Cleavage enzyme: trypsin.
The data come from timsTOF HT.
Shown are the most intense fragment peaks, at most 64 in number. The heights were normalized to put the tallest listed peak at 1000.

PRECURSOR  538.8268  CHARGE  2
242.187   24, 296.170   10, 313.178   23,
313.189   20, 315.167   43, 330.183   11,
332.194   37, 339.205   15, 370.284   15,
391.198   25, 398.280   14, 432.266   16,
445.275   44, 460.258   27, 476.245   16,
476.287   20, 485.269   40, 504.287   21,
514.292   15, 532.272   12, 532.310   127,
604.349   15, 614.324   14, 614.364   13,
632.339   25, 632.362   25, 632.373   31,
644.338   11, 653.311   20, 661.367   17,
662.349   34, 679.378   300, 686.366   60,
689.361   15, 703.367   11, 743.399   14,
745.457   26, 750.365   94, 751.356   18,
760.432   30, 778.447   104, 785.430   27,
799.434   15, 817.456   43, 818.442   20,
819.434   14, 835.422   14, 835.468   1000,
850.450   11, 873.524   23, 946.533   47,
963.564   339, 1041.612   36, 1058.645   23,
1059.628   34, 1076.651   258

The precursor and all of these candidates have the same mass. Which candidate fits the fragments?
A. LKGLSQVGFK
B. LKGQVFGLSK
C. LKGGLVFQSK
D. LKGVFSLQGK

D, i.e. LKGVFSLQGK.

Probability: 99%
Explained peaks: y8 = 835.468; y9 = 963.564; y6 = 679.378; precursor = 1076.651; y5 = 532.310; y7 = 778.447; y9-NH3 = 946.533; y4 = 445.275; y8-H2O = 817.456; y3-NH3 = 315.167; y3 = 332.194; y6-NH3 = 662.349; b6 = 632.373; y7-H2O = 760.432; b7 = 745.457; internal GVFS = 391.198; b2 = 242.187; b8 = 873.524; y8-NH3 = 818.442; y6-H2O = 661.367; a4 = 370.284; b4 = 398.280; b6-H2O = 614.364